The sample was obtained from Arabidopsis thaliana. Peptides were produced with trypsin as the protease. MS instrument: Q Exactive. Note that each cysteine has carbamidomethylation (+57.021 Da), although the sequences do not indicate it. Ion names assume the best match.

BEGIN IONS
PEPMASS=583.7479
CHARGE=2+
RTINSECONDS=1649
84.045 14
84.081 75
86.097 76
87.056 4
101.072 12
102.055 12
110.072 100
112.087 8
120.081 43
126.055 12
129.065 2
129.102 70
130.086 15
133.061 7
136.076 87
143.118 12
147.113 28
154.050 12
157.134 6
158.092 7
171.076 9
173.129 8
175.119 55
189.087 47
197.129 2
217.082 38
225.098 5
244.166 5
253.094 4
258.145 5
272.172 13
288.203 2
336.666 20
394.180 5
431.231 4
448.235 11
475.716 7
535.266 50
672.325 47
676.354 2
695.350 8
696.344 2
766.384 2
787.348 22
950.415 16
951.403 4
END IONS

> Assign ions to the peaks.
{"y1": 175.119, "y2": 288.203, "y3": 448.235, "y4": 535.266, "y5": 672.325, "y5++": 336.666, "y6": 787.348, "y6++": 394.180, "y7": 950.415, "y7++": 475.716, "b2": 217.082, "y1-NH3": 158.092, "a2": 189.087, "int(HS)": 225.098, "int(DH)": 253.094, "imm(E-H2O)": 84.045, "imm(L/I)": 86.097, "imm(E)": 102.055, "imm(H)": 110.072, "imm(R-NH3)": 112.087, "imm(Y)": 136.076}

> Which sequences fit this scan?
SEYDHSCLR
Conf.: near certain

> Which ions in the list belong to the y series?
y1, y2, y3, y4, y5, y6 and y7.

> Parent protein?
(thale cress) hypothetical protein (AT9943_LOCUS17359, A0A7G2F7V6), residues 1093 to 1101 (shared; other genes: 7).

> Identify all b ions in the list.
b2.

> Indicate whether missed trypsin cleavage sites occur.
The peptide contains none.